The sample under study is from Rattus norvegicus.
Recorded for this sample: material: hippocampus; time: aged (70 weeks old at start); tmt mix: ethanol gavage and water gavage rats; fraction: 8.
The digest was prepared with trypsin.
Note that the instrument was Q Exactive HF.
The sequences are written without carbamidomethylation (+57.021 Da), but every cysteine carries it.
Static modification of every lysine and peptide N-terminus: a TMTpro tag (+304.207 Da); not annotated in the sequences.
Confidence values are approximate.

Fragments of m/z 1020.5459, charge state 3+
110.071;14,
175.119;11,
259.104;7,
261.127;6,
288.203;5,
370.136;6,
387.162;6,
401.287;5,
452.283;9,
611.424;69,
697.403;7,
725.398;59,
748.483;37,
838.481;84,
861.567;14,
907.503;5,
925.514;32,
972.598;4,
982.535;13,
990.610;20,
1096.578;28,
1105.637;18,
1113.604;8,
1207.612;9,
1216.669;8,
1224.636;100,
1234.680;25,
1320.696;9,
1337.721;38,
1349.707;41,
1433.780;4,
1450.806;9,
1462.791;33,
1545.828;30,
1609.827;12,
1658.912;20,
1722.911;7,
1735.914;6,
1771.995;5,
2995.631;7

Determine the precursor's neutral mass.
That works out to 3058.616 Da: (m/z − 1.00728) × 3.

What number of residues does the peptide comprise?
23 residues.

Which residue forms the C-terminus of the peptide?
That is arginine (R).

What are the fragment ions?
110.07 -> Imm-H | 175.12 -> y1 | 259.10 -> internal SGN | 261.13 -> internal LM(ox) | 288.20 -> y2 | 387.16 -> internal SGNQ | 401.29 -> y3 | 452.28 -> b1 | 611.42 -> y5 | 697.40 -> a3 | 725.40 -> b3 | 748.48 -> y6 | 838.48 -> b4 | 861.57 -> y7 | 907.50 -> b5-H2O | 925.51 -> b5 | 972.60 -> y8-H2O | 982.54 -> b6 | 990.61 -> y8 | 1096.58 -> b7 | 1105.64 -> y9 | 1207.61 -> b8-NH3 | 1216.67 -> y10-H2O | 1224.64 -> b8 | 1234.68 -> y10 | 1320.70 -> b9-NH3 | 1337.72 -> b9 | 1349.71 -> y11 | 1433.78 -> b10-NH3 | 1450.81 -> b10 | 1462.79 -> y12 | 1545.83 -> y13-CH4SO | 1609.83 -> y13 | 1658.91 -> y14-CH4SO | 1722.91 -> y14 | 1772.00 -> y15-CH4SO

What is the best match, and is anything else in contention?
FCIISGNQLLM(ox)LDEDEIHPLLIR
Confidence: 0.99

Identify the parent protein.
Ras/Rap GTPase-activating protein SynGAP (Syngap1, Q9QUH6), residues 48 to 70; it is shared, with other genes numbering 1.

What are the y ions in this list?
y1, y2, y3, y5, y6, y7, y8, y9, y10, y11, y12, y13 and y14.

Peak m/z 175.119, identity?
m/z 175.119 is identified as y1, representing the last residue (R), charge 1+.